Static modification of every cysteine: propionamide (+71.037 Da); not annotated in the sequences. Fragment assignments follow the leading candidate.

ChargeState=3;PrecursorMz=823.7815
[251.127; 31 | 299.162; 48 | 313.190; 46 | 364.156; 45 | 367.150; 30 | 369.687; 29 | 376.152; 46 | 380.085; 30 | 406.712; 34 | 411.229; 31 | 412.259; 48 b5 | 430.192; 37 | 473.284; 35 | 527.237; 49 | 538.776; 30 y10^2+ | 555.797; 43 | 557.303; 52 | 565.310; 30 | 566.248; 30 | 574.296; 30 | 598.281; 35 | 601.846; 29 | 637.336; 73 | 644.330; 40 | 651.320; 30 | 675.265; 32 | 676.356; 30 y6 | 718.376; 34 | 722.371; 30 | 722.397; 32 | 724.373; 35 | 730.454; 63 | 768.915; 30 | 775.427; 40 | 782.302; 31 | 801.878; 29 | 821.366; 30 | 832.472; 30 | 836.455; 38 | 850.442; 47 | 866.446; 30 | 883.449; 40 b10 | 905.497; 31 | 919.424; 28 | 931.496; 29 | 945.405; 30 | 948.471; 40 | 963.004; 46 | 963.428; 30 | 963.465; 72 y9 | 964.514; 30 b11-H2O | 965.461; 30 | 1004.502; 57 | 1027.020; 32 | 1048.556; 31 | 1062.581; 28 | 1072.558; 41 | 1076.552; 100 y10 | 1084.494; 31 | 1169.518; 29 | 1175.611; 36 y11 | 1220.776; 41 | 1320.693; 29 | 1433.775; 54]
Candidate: GVAALTSDPAVQAIVLDTASDVLDK, strong
Modified residues: none; Formula: C107H181N27O39; Monoisotopic mass: 2468.3010 Da; Mass error: +8.8 ppm; Bonds covered: 6 of 24; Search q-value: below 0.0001; From protein: Talin-1 (TLN1, Q9Y490); Taxon: Homo sapiens; Precursor neutral mass: 2468.323 Da; Residues the ladder does not order: G1-L5, T6-A10, V11-I14, D17-A19, S20-K25

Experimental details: Organism: Homo sapiens. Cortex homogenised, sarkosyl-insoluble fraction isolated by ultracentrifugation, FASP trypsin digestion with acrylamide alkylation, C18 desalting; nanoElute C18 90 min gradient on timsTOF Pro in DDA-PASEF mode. Recorded for this sample: material: cerebral cortex; clinical group: Alzheimer disease; extract: sarkosyl-insoluble fraction. Protease for the digest: trypsin. The instrument in this experiment was timsTOF Pro.